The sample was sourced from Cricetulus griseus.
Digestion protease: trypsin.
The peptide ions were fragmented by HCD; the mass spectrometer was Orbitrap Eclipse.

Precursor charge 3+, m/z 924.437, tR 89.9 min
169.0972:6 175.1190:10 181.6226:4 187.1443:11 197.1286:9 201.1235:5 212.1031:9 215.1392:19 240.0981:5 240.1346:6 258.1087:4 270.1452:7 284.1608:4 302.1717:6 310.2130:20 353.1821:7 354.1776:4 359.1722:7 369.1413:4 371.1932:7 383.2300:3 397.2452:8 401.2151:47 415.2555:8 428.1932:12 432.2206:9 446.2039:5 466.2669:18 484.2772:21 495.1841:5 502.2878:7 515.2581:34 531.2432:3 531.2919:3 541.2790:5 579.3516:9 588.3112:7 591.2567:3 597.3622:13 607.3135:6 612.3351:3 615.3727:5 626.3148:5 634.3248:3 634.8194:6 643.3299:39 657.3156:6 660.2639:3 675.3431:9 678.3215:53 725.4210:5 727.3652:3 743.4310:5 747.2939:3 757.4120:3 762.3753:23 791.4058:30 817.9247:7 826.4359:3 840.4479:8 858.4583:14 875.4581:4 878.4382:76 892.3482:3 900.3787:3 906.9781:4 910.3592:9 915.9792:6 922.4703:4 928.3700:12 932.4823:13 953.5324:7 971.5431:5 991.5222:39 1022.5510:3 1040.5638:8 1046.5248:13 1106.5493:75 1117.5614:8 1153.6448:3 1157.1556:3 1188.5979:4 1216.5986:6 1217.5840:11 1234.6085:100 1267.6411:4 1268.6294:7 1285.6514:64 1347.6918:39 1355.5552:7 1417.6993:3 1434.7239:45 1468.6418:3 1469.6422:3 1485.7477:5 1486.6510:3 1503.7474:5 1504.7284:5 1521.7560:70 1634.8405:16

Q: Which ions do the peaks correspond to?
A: 432.2206: y6; 531.2919: y7 +V; 588.3112: y8 +G; 675.3431: y9 +S; 762.3753: y10 +S; 875.4581: y11 +L; 932.4823: y12 +G; 1046.5248: y13 +N; 1117.5614: y14 +A; 1188.5979: y15 +A; 1285.6514: y16 +P; 643.3299: y16(2+); 922.4703: y21(2+); 258.1087: b2 +EQ; 928.3700: b8; 1486.6510: b13; 1267.6411: y16-H2O; 1268.6294: y16-NH3; 634.3248: y16-H2O(2+); 634.8194: y16-NH3(2+); 240.0981: b2-H2O; 369.1413: b3-H2O; 660.2639: b6-H2O; 747.2939: b7-H2O; 910.3592: b8-H2O; 1355.5552: b12-H2O; 1468.6418: b13-H2O; 900.3787: a8; 240.1346: internal-PAA; 354.1776: internal-PAAN; 359.1722: internal-PNF; 446.2039: internal-PNFS; 1469.6422: b13-H2O M+1

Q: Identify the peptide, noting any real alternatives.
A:
* EQESGFSYPNFSIPAANGLSSGVGGGGGK: 0.99
Probably co-isolated: ITISSLQDLSIYNPER (2+, m/z 924.99): 175.1190: y1; 215.1392: b2; 401.2151: y3; 415.2555: b4; 502.2878: b5; 515.2581: y4; 615.3727: b6; 678.3215: y5; 743.4310: b7; 791.4058: y6; 858.4583: b8; 878.4382: y7; 971.5431: b9; 991.5222: y8; 1106.5493: y9; 1234.6085: y10; 1347.6918: y11; 1434.7239: y12; 1521.7560: y13; 1634.8405: y14